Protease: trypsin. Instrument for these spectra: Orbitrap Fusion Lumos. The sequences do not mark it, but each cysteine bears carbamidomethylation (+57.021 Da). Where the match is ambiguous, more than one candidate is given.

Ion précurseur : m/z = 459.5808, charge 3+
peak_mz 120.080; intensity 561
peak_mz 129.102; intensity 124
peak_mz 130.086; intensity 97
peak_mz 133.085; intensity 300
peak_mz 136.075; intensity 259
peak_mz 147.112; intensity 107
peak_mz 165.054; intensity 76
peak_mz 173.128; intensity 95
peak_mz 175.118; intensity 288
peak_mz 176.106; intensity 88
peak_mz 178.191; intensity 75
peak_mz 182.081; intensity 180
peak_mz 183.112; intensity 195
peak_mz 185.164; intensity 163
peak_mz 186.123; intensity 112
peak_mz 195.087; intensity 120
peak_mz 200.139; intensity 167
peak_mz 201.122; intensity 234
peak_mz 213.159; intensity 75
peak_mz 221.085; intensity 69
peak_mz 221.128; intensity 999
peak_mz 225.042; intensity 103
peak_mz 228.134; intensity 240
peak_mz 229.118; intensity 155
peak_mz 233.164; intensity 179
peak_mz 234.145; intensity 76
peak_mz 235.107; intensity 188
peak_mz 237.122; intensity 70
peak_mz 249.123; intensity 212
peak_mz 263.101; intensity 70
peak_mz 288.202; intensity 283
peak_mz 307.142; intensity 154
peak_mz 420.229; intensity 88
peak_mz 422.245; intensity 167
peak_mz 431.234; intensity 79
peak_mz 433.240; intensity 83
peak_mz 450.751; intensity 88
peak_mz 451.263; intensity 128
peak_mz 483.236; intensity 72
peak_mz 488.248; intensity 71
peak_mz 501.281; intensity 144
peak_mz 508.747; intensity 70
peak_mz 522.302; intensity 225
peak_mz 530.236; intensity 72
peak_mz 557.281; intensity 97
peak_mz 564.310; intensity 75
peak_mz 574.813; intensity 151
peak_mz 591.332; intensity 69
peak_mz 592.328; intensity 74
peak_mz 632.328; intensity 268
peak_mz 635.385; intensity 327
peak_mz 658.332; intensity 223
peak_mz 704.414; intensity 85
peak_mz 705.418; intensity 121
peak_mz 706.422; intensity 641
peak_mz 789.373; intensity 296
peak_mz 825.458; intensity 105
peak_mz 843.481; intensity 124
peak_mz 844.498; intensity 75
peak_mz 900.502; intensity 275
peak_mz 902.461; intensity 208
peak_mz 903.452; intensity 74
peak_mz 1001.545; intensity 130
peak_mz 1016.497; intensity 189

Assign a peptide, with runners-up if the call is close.
IDFTGHALALYR
Reliability: 99%

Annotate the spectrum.
706.42 is y6 | 120.08 is immonium F | 635.39 is y5 | 175.12 is y1 | 900.50 is y8 | 632.33 is y11^2 | 136.08 is immonium Y | 201.12 is a2 | 522.30 is y4 | 422.25 is y7^2 | 229.12 is b2 | 574.81 is y10^2 | 501.28 is y9^2 | 1001.55 is y9 | 451.26 is y3 | 843.48 is y7 | 450.75 is y8^2

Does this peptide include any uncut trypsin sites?
No.